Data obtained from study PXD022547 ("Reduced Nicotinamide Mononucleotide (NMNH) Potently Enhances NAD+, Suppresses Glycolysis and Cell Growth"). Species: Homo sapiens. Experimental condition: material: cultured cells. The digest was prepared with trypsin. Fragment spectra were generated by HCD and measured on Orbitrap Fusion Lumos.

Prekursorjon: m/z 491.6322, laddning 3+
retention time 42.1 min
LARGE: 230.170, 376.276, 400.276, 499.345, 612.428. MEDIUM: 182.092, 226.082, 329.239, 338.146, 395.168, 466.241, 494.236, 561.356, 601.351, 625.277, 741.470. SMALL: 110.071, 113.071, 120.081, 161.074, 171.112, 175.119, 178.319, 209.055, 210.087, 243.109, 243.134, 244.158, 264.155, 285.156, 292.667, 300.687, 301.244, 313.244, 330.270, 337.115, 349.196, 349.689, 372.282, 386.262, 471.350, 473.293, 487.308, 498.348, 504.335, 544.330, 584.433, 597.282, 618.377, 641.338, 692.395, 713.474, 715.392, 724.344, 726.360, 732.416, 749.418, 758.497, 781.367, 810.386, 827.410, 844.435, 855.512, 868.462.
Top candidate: [TMT6plex]-VAVLENQNK[TMT6plex]
Assignment confidence: fairly confident
Error: -1.1 ppm | Bonds covered: 7 of 8 | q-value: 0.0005 | Precursor neutral mass: 1471.875 Da
Fragment matches:
mz,ion
376.276,y1 +K[TMT6plex]
618.377,y3 +QN
732.416,y4 +N
329.239,b1 +[TMT6plex]-V
400.276,b2 +A
499.345,b3 +V
612.428,b4 +L
741.470,b5 +E
855.512,b6 +N
473.293,y2-NH3
601.351,y3-NH3
715.392,y4-NH3
844.435,y5-NH3
301.244,a1
372.282,a2
471.350,a3
584.433,a4
713.474,a5
171.112,int. AV
243.109,int. NQ
243.134,int. LE
230.170,intact tag